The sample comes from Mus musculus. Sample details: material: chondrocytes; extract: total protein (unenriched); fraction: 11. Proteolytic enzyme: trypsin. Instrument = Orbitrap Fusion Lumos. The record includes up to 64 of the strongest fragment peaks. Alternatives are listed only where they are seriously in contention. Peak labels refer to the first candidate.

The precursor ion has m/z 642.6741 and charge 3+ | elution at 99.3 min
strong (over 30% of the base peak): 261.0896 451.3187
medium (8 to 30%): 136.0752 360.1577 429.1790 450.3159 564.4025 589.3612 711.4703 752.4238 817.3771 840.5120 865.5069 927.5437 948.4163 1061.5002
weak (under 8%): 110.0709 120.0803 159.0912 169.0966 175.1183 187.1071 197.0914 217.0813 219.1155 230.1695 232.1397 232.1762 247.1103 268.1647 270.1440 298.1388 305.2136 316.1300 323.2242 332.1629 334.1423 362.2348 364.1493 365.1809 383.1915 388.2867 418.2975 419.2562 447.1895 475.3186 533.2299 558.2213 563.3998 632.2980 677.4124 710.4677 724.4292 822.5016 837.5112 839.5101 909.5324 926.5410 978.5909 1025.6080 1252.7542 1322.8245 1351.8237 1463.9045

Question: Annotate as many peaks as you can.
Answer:
mz,ion
175.12,y1 +R
232.14,y2 +G
533.23,y5 +GED
632.30,y6 +V
817.38,y8 +GQ
948.42,y9 +M
1061.50,y10 +I
362.23,b1 +[+304.2071]-G
475.32,b2 +L
589.36,b3 +N
752.42,b4 +Y
865.51,b5 +I
978.59,b6 +I
724.43,a4
837.51,a5
136.08,imm. Y
305.21,tag ion

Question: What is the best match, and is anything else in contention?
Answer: {"[+304.2071]-GLNYIIMGQVGEDGR": "firm, 99%"}

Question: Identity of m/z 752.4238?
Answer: That's b4 at m/z 752.4238, in other words the first 4 residues (GLNY), charge 1+.

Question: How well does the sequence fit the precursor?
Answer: The computed m/z is 642.6740; the error is therefore +0.2 ppm.

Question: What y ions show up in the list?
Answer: y1, y2, y5, y6, y8, y9 and y10.